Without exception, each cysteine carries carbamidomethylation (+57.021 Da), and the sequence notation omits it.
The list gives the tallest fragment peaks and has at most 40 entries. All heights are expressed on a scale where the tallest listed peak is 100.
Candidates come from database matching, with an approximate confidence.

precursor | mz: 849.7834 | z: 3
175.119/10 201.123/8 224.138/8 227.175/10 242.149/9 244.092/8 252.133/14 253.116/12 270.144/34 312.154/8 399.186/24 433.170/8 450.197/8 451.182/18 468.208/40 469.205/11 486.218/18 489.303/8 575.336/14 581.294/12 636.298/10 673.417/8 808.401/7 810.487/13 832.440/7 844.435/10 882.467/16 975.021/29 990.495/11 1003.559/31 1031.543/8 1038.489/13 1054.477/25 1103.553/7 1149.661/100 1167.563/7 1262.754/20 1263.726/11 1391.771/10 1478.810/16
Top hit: (+42.01)-INESIGQGDLSELPELHALTAGLK
Match confidence: highly likely
Theoretical neutral mass: 2546.3228 Da
Matched intensity: 66%
Cleavages seen: 12 of 23
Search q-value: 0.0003
Measured neutral mass: 2546.328 Da
Annotation:
175.119/10[?] 201.123/8[internal-SI] 224.138/8[?] 227.175/10[?] 242.149/9[a2] 244.092/8[internal-NE] 252.133/14[b2-H2O] 253.116/12[b2-NH3] 270.144/34[b2] 312.154/8[?] 399.186/24[b3] 433.170/8[?] 450.197/8[?] 451.182/18[?] 468.208/40[b4-H2O] 469.205/11[?] 486.218/18[b4] 489.303/8[y5] 575.336/14[y11++] 581.294/12[b5-H2O] 636.298/10[?] 673.417/8[y7] 808.401/7[?] 810.487/13[y8] 832.440/7[?] 844.435/10[?] 882.467/16[y17++] 975.021/29[y19++] 990.495/11[?] 1003.559/31[?] 1031.543/8[y20++] 1038.489/13[?] 1054.477/25[?] 1103.553/7[?] 1149.661/100[y11] 1167.563/7[?] 1262.754/20[y12] 1263.726/11[?] 1391.771/10[y13] 1478.810/16[y14]

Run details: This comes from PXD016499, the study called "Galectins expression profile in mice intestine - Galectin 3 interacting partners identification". Sampled organism(s): Mus musculus. Peptides were produced with trypsin as the protease. The fragmentation method was HCD.